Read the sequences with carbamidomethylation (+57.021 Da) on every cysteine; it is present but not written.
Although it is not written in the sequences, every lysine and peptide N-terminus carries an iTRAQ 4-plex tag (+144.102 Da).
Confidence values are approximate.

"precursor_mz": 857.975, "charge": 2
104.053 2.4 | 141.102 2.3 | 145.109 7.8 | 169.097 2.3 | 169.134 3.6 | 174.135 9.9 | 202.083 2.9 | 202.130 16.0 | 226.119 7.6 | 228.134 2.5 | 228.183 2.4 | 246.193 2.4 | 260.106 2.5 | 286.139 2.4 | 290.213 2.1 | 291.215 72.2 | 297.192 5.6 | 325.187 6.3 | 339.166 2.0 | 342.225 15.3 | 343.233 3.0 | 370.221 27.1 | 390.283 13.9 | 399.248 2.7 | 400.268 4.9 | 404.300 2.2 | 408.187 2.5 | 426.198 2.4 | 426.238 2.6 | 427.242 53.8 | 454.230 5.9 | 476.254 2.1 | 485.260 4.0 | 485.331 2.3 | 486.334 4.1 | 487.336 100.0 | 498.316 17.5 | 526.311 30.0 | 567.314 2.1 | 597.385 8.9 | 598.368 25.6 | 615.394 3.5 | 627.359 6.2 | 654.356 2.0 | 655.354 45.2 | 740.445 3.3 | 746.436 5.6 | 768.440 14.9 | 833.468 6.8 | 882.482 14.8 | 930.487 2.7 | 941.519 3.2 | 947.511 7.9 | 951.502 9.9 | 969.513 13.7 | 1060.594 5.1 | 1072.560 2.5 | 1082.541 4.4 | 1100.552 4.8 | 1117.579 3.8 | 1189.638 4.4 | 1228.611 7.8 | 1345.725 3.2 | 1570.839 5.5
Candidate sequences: {"GPAGVELNSMQPVK": "99%"}
PTMs: only the fixed ones
Elemental formula: C69[13C]6H127N19[15N]2O22S
Calculated mass: 1713.9327 Da
Bonds covered: 12 of 13
Species: Mus musculus
Observed mass: 1713.935 Da
Residues the ladder does not order: P2-A3
Interpreted peaks: 104.053 [immonium M], 141.102 [PA-CO internal], 145.109 [cleaved tag], 169.097 [PA internal], 174.135 [a1+], 202.083 [NS internal], 202.130 [b1+], 226.119 [QP internal], 228.134 [LN internal], 260.106 [MQ internal], 286.139 [GVE internal], 291.215 [y1+], 325.187 [QPV internal], 342.225 [a3+], 370.221 [b3+], 390.283 [y2+], 399.248 [a4+], 427.242 [b4+], 454.230 [PAGVE internal], 487.336 [y3+], 498.316 [a5+], 526.311 [b5+], 567.314 [PAGVEL internal], 597.385 [y4-H2O+], 598.368 [y4-NH3+], 615.394 [y4+], 627.359 [a6+], 655.354 [b6+], 740.445 [a7+], 746.436 [y5+], 768.440 [b7+], 833.468 [y6+], 882.482 [b8+], 930.487 [y7-NH3+], 941.519 [a9+], 947.511 [y7+], 951.502 [b9-H2O+], 969.513 [b9+], 1060.594 [y8+], 1072.560 [a10+], 1082.541 [b10-H2O+], 1100.552 [b10+], 1189.638 [y9+], 1228.611 [b11+], 1345.725 [y11+]

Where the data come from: Source organism: Mus musculus. Proteolysis was carried out with trypsin. Which instrument? Q Exactive.